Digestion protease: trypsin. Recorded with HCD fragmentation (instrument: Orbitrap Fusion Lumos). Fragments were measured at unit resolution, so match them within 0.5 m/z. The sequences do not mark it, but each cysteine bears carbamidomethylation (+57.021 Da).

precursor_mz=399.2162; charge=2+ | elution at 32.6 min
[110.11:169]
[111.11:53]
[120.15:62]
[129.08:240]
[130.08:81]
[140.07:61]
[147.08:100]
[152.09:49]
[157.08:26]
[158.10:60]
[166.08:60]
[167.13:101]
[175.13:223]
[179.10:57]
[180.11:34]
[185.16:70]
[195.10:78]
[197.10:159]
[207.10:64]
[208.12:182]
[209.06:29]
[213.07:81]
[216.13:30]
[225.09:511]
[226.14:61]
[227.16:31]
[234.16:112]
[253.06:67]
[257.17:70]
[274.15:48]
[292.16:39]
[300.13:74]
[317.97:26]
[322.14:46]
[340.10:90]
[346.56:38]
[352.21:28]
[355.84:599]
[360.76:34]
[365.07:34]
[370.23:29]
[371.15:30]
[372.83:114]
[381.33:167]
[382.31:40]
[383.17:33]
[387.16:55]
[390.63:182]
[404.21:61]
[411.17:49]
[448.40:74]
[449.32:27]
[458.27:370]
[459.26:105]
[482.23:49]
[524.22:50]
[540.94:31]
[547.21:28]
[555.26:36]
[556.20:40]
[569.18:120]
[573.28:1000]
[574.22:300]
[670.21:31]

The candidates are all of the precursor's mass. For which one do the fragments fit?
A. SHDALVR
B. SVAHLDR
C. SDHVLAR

Best fit: A
Matched b and y ions per candidate: 10 for A, 2 for B and 4 for C.

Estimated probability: 99%
Matched peaks: 110.11 is H immonium; 157.08 is y1-18; 158.10 is y1-17; 175.13 is y1; 197.10 is a2; 207.10 is b2-18; 225.09 is b2; 257.17 is y2-17; 274.15 is y2; 322.14 is b3-18; 340.10 is b3; 355.84 is y6^2; 370.23 is y3-17; 387.16 is y3; 411.17 is b4; 458.27 is y4; 459.26 is y4 isotope; 524.22 is b5; 555.26 is y5-18; 573.28 is y5; 574.22 is y5 isotope